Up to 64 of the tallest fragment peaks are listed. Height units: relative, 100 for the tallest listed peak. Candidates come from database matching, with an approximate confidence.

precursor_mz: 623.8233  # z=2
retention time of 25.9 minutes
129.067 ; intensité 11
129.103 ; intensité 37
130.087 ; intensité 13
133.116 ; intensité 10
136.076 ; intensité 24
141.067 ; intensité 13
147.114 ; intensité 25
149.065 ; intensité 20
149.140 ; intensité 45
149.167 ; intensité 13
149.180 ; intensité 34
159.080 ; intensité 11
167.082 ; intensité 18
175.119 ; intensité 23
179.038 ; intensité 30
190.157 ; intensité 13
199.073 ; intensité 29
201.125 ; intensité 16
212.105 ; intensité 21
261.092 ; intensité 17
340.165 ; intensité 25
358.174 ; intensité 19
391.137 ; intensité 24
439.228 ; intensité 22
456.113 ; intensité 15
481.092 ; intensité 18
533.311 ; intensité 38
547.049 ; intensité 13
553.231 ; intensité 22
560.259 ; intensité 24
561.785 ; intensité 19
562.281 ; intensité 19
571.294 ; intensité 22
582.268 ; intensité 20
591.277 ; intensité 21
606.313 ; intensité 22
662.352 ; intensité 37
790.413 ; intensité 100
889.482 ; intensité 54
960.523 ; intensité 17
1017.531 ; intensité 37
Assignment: GTAGAVQEGSITR
P(correct): 0.99
Chemical formula: C50H87N17O20
Error: +0.6 ppm
Share of listed intensity explained: 44%
Taxon: Mus musculus
Residues whose order the peaks leave open: G1-T2, G9-T12
Marked peaks: internal-AG = 129.07, b2-H2O+ = 141.07, b2+ = 159.08, y1+ = 175.12, internal-SI = 201.13, b3-H2O+ = 212.11, b5-H2O+ = 340.17, b5+ = 358.17, b6-H2O+ = 439.23, y5+ = 533.31, y6+ = 662.35, y7+ = 790.41, y8+ = 889.48, y9+ = 960.52, y10+ = 1017.53

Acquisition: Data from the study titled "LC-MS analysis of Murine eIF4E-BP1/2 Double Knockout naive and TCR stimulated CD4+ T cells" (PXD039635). This sample is of Mus musculus origin. Experimental condition: material: CD4+ T cells. The protease here was trypsin. Measurements were performed with Orbitrap Fusion as the instrument.